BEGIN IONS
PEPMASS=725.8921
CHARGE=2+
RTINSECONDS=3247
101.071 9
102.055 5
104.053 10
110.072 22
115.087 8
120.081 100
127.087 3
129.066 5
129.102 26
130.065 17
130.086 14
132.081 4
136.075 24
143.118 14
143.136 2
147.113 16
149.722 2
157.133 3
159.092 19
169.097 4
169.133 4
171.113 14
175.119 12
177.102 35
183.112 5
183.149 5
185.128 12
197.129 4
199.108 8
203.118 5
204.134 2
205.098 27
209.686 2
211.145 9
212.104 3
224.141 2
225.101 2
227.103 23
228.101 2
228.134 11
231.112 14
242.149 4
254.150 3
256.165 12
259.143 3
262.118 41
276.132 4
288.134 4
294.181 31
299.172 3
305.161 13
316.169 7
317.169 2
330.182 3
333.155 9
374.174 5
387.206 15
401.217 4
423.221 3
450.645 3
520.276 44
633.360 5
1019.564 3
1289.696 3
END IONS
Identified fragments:
147.113 y1
294.181 y2
423.221 y3
520.276 y4
633.360 y5
1019.564 y9
205.098 b2
262.118 b3
333.155 b4
129.102 y1-18
130.086 y1-17
177.102 a2
305.161 a4
101.071 internal GA-28
129.066 internal GA
143.118 internal AV-28
157.133 internal AL-28
171.113 internal AV
183.149 internal IP-28
185.128 internal AL
199.108 internal PE-28
211.145 internal IP
227.103 internal PE
228.134 internal GAV
242.149 internal AVA
256.165 internal ALA
276.132 internal FGA
299.172 internal GAVA
316.169 internal LAM
374.174 internal PEF
387.206 internal ALAM
102.055 imm. E
104.053 imm. M
120.081 imm. F
Top hit: GFGAVALAMIPEFK (confidence 0.99)
Modifications: none | Chemical formula: C69H107N15O17S | Calculated mass: 1449.7690 Da | Matched intensity: 74% | From protein: Acetylornithine deacetylase (LMG27198_28680, A0A9W6LSW7) | Residues the ladder does not order: G1-F2, A6-M9

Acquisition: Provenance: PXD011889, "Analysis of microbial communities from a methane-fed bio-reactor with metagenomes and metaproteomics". Sample details: organism: bioreactor microbial community (Methylocystis, Pseudoxanthomonas, Meiothermus); treatment: methane with selenate as electron acceptor. For digestion, trypsin was used. Spectra were recorded on Q Exactive Plus using HCD fragmentation.